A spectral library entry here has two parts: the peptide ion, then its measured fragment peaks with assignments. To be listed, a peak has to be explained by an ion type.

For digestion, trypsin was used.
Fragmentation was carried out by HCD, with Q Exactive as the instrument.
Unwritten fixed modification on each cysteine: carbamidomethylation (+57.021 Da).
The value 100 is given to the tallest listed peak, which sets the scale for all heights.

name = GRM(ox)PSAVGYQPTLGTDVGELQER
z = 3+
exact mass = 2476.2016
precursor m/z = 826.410
Ion m/z & I & label \\
175.119 & 38 & y1 \\
258.146 & 27 & int(SAV) \\
532.253 & 17 & b10++ \\
545.301 & 15 & y4 \\
698.852 & 21 & y13-H2O++ \\
707.864 & 50 & y13++ \\
715.353 & 38 & b7 \\
731.369 & 52 & y6 \\
772.380 & 32 & b8 \\
830.435 & 28 & y7 \\
935.443 & 33 & b9 \\
945.466 & 33 & y8 \\
999.504 & 34 & b10-CH4SO \\
1046.503 & 24 & y9 \\
1063.499 & 89 & b10 \\
1103.534 & 100 & y10 \\
1216.612 & 24 & y11 \\
1396.702 & 21 & y13-H2O \\
1414.717 & 75 & y13 \\
Confidence: 90%
Could also be: GRMP(ox)SAVGYQPTLGTDVGELQER (10%)